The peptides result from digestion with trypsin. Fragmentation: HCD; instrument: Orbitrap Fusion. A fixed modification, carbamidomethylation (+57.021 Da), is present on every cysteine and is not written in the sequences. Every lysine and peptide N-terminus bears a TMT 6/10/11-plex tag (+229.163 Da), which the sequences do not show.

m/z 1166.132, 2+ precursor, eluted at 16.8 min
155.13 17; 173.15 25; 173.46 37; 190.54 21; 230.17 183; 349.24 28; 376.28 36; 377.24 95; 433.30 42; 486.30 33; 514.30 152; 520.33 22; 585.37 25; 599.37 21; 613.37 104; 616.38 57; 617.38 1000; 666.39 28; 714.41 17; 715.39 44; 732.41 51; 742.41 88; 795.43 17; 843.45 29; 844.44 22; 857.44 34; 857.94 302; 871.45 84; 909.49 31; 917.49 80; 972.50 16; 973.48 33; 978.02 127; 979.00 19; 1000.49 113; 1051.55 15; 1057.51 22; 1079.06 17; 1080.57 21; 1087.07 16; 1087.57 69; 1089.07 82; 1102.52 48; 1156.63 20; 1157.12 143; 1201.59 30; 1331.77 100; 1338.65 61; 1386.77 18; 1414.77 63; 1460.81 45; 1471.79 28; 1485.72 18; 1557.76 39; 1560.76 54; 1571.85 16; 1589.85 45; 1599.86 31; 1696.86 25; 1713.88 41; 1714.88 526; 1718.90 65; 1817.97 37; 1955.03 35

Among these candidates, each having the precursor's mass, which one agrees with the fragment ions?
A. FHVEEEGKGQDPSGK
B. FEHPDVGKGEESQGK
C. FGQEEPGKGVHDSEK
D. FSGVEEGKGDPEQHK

Option A: FHVEEEGKGQDPSGK.

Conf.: firm, 99%
What each peak is:
| m/z | ion |
|---|---|
| 230.17 | intact tag |
| 349.24 | a1 |
| 376.28 | y1 |
| 377.24 | b1 |
| 433.30 | y2 |
| 486.30 | a2 |
| 514.30 | b2 |
| 520.33 | y3 |
| 585.37 | a3 |
| 599.37 | y4-H2O |
| 613.37 | b3 |
| 617.38 | y4 |
| 666.39 | y9^2+ |
| 714.41 | y5-H2O |
| 732.41 | y5 |
| 742.41 | b4 |
| 795.43 | y11^2+ |
| 843.45 | a5 |
| 857.94 | b11^2+ |
| 871.45 | b5 |
| 909.49 | y13^2+ |
| 917.49 | y7 |
| 972.50 | a6 |
| 978.02 | y14^2+ |
| 1000.49 | b6 |
| 1057.51 | b7 |
| 1157.12 | p-H2O^2+ |
| 1331.77 | y9 |
| 1386.77 | a8 |
| 1414.77 | b8 |
| 1460.81 | y10 |
| 1471.79 | b9 |
| 1571.85 | y11-H2O |
| 1589.85 | y11 |
| 1599.86 | b10 |
| 1696.86 | b11-H2O |
| 1714.88 | b11 |
| 1718.90 | y12 |
| 1817.97 | y13 |
| 1955.03 | y14 |